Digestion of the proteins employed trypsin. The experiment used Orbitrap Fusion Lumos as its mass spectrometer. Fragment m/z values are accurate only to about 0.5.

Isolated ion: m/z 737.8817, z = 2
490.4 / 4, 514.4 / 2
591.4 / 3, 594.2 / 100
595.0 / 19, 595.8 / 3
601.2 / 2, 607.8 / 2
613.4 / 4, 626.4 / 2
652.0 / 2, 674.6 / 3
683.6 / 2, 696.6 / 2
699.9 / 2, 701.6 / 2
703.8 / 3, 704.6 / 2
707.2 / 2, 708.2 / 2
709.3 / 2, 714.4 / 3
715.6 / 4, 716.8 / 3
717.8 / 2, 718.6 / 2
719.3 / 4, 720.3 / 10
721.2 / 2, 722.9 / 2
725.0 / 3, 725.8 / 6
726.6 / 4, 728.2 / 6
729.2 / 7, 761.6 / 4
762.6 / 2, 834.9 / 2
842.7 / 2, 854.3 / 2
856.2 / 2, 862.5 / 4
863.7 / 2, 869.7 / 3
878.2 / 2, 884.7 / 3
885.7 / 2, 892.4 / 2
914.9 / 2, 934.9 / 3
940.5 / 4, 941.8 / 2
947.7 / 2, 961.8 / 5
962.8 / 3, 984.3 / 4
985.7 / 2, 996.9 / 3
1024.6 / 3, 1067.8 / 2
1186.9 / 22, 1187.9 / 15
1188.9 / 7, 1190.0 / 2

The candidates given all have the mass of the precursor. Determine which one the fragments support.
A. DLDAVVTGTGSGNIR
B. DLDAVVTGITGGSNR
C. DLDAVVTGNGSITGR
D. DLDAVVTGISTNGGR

The answer is DLDAVVTGITGGSNR, option B.

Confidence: 98%
Peak assignments: 490.4 -> y5 | 591.4 -> y6 | 613.4 -> b6 | 696.6 -> b7-H2O | 714.4 -> b7 | 761.6 -> y8 | 762.6 -> y8 13C | 862.5 -> y9 | 863.7 -> y9 13C | 884.7 -> b9 | 885.7 -> b9 13C | 985.7 -> b10 | 1024.6 -> b11-H2O | 1186.9 -> b13 | 1187.9 -> b13 13C